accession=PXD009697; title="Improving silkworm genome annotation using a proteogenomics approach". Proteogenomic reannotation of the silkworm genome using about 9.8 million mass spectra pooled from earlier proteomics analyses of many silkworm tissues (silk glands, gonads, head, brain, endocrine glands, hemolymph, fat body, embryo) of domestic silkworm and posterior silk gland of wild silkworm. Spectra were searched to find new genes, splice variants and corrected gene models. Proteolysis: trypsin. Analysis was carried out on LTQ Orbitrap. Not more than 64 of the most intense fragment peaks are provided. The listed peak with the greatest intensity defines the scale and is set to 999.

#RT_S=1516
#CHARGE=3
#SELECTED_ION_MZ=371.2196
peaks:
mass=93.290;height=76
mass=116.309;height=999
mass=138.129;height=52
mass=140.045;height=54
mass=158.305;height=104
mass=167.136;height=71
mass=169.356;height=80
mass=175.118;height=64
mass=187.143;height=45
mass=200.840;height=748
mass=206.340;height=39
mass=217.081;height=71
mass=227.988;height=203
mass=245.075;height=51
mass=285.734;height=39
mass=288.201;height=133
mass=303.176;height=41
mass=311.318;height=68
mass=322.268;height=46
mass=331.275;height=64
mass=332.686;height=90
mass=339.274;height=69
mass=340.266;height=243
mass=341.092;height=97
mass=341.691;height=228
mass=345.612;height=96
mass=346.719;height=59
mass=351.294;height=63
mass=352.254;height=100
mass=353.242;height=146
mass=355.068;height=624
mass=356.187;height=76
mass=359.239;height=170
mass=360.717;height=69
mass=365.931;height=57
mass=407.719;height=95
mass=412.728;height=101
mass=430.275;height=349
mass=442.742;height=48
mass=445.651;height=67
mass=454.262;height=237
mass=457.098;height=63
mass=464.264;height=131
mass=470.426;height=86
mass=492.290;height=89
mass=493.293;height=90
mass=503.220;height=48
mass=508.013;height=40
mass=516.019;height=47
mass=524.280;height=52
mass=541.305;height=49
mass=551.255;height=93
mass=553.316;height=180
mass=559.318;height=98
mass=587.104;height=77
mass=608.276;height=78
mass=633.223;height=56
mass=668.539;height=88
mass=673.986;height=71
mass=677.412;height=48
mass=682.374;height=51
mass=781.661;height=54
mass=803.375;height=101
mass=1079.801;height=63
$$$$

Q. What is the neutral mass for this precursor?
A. 1110.637 Da, from (m/z − 1.00728) × 3.

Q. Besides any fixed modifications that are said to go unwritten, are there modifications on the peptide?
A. No, there is none to report.

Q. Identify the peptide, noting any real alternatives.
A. KVPEVEAALR - 99%

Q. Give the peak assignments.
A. y(1) 175.12; y(2) 288.20; b(6)-18^2 332.69; b(6)^2 341.69; y(3) 359.24; b(8)^2 412.73; y(4) 430.28; y(8)^2 442.74; b(4) 454.26; y(5)-18 541.31; y(5) 559.32; b(6) 682.37